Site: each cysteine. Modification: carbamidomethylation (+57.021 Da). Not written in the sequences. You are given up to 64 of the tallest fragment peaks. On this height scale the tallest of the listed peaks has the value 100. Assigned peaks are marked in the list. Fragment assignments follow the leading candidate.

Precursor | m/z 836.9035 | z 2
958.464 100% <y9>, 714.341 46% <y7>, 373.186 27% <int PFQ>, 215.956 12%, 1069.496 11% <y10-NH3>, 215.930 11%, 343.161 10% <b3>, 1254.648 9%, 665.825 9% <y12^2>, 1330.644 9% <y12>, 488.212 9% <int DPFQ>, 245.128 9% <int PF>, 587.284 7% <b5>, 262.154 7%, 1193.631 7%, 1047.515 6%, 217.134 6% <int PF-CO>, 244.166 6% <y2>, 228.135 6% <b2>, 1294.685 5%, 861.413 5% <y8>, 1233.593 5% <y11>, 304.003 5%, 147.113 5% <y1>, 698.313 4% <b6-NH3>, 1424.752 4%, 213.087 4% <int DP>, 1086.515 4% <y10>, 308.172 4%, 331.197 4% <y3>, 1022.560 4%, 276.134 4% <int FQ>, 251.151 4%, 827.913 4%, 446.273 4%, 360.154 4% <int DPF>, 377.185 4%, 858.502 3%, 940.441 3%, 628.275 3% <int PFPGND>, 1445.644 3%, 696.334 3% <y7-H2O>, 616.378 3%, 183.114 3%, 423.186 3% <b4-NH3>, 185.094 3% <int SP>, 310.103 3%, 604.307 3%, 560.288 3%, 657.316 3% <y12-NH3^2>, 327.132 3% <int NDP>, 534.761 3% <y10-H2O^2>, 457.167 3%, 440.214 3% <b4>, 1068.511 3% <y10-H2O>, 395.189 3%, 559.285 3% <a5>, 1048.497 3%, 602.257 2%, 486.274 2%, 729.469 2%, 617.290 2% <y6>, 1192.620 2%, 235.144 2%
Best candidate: LNDPFQPFPGNDSPK (high)
Molecular formula: C76H109N19O24; Explained intensity: 71%; Backbone bonds with an ion: 11 of 14; Source protein: Epidermal growth factor receptor pathway substrate 15 (EPS15, A0A3Q1NM87); Position in protein: 837-851; Organism: Bos taurus; Order not fixed by the main ion series: L1-N2, G10-D12

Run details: Biological source: Bos taurus. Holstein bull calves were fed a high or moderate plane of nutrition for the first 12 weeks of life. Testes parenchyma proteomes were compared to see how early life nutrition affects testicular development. Protease: trypsin. Spectra were acquired by HCD fragmentation; the instrument was Q Exactive.